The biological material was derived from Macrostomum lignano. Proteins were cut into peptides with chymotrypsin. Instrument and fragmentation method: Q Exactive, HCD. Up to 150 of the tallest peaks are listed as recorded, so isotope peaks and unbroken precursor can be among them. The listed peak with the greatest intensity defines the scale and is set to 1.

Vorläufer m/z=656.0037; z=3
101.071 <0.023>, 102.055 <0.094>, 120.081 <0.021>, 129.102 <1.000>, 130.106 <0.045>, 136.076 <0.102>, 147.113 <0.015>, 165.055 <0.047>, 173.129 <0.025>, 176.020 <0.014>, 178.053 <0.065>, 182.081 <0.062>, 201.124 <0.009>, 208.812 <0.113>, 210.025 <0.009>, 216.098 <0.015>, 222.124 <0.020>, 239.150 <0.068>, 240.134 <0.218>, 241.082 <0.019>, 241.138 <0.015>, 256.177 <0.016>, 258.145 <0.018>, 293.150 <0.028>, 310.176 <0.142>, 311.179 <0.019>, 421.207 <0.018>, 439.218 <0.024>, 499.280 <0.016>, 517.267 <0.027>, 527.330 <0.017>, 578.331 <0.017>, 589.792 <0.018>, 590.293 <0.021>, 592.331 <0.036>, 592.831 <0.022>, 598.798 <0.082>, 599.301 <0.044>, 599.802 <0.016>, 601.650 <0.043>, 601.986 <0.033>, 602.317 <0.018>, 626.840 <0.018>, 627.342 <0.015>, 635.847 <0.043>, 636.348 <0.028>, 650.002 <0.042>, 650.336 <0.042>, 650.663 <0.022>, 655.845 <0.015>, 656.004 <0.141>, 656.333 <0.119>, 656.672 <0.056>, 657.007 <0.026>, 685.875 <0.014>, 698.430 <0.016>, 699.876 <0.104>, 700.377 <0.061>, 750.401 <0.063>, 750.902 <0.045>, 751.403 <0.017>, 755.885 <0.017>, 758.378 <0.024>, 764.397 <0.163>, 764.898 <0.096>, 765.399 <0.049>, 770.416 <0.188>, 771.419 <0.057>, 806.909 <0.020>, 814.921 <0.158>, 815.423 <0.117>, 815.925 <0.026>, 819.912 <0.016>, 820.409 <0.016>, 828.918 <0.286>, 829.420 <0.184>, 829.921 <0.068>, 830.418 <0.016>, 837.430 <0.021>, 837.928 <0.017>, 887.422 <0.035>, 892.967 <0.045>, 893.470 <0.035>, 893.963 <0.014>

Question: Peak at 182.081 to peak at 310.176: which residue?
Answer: The peaks are 128.095 apart, matching lysine (K) with residue mass 128.095.

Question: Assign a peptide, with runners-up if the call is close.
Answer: VRVTAQDARSVSQEEKY
Conf.: high
Alternatives: none

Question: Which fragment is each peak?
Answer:
b15^2 828.918
int EK-H2O 240.134
b7 770.416
b15^2 13C 829.420
b14^2 764.397
y2 310.176
precursor^3 656.004
precursor^3 13C 656.333
b13^2 699.876
Imm-Y 136.076
b14^2 13C 764.898
Imm-E 102.055
y10^2 598.798
b2-NH3 239.150
b15^2 13C2 829.921
y1 182.081
b13^2 13C 700.377
b7 13C 771.419
precursor^3 13C2 656.672
b14^2 13C2 765.399
b16^2 892.967
y10^2 13C 599.301
b12^2 635.847
precursor-H2O^3 13C 650.336
precursor-H2O^3 650.002
b11^2 592.331
b16^2 13C 893.470
y2-NH3 293.150
b12^2 13C 636.348
precursor^3 13C3 657.007
int VT-CO 173.129
y3 439.218
Imm-Q 101.071
b11^2 13C 592.831
b2-NH3^2 120.081
y10-H2O^2 13C 590.293
y2 13C 311.179
int EK 258.145
b12-H2O^2 626.840
y10-H2O^2 589.792
y3-H2O 421.207
b5 527.330
b14-NH3^2 755.885
b2 256.177
b9^2 499.280
y10^2 13C2 599.802
b15-H2O^2 819.912
b15^2 13C3 830.418
b15-H2O^2 13C 820.409
b12-H2O^2 13C 627.342
int EK-H2O 13C 241.138
int SQ 216.098
int VT 201.124

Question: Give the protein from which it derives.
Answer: VWFD domain-containing protein (A0A1I8H5S9), residues 981 to 997 (other genes whose proteins hold it: 3).

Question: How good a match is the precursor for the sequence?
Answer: Calculation gives m/z 656.0045, hence an error of -1.2 ppm.